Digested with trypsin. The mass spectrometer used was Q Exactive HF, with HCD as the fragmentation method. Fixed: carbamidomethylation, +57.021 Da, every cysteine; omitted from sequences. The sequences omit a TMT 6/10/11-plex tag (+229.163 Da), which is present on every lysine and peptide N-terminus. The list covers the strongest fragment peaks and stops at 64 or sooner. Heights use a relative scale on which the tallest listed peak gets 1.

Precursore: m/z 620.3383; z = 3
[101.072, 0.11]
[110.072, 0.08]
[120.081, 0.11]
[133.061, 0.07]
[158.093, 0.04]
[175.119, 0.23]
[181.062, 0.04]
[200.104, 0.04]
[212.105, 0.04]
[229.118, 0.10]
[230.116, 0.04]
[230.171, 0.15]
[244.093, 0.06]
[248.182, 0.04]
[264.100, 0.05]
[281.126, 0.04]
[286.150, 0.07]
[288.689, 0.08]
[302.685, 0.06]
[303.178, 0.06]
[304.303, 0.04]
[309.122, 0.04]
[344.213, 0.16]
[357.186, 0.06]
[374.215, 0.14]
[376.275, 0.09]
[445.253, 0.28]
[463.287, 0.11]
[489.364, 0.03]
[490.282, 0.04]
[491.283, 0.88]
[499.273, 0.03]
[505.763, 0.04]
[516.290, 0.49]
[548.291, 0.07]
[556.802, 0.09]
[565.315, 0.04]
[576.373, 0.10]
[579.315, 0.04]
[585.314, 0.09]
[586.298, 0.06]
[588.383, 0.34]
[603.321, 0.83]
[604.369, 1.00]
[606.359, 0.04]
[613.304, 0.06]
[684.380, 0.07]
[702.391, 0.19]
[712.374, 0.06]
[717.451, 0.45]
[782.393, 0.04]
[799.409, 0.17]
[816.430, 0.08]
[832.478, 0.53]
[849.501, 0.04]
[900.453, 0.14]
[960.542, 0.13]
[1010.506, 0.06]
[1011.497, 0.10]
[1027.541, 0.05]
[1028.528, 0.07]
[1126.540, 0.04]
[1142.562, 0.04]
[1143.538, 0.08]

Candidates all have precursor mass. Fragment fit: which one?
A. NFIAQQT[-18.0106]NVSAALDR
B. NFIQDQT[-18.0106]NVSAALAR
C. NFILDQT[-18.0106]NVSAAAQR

The answer is C.

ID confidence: high
Fragment annotation:
604.369	b3+
491.283	b2+
603.321	y6+
832.478	b5+
516.290	y5+
717.451	b4+
445.253	y4+
175.119	y1+
702.391	y7+
799.409	y8-NH3+
344.213	b1+
230.171	intact tag
374.215	y3+
960.542	b6+
463.287	a2+
101.072	imm(Q)
120.081	imm(F)
229.118	internal LD
576.373	a3+
585.314	y6-H2O+
816.430	y8+
286.150	y2-NH3+
684.380	y7-H2O+
244.093	internal DQ
357.186	y3-NH3+
586.298	y6-NH3+
1010.506	y10-NH3+
303.178	y2+
230.116	internal SAA
158.093	y1-NH3+
212.105	internal QT[-18.0106]
200.104	internal AQ
1142.562	y11+